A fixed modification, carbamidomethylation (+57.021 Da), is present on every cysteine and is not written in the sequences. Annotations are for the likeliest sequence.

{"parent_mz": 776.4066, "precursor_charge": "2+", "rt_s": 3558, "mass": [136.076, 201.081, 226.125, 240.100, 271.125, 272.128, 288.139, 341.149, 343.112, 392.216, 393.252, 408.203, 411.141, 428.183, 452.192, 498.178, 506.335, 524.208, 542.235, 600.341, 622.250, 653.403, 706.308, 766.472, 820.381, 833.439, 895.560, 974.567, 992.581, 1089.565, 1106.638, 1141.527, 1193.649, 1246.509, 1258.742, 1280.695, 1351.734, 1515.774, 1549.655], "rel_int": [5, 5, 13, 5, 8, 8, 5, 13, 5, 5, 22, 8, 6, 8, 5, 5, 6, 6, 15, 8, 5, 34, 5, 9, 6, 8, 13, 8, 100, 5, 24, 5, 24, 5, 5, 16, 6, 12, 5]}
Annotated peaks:
- 393.25: y3 +FVK
- 506.34: y4 +L
- 653.40: y5 +F
- 766.47: y6 +I
- 992.58: y8 +PE
- 1106.64: y9 +N
- 1193.65: y10 +S
- 1280.70: y11 +S
- 1351.73: y12 +A
- 272.13: b3 +EAA
- 974.57: y8-H2O
- 341.15: b4-H2O
- 428.18: b5-H2O
- 600.34: PEIFL internal
Leading candidate: EAASSNPEIFLFVK (99%)
Modifications: none; Calculated monoisotopic mass: 1550.7981 Da; Backbone bonds with an ion: 9 of 13; Source protein: Chloride intracellular channel protein (Clic5, A0A668KLB7); Residues: 242-255; Residues the ladder does not order: E1-A2, P7-E8, F12-K14

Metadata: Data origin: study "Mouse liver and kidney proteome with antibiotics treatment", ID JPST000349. Sample: Mus musculus. Experimental condition: material: kidney. Digest: trypsin. Measurements were performed with TripleTOF 5600 as the instrument.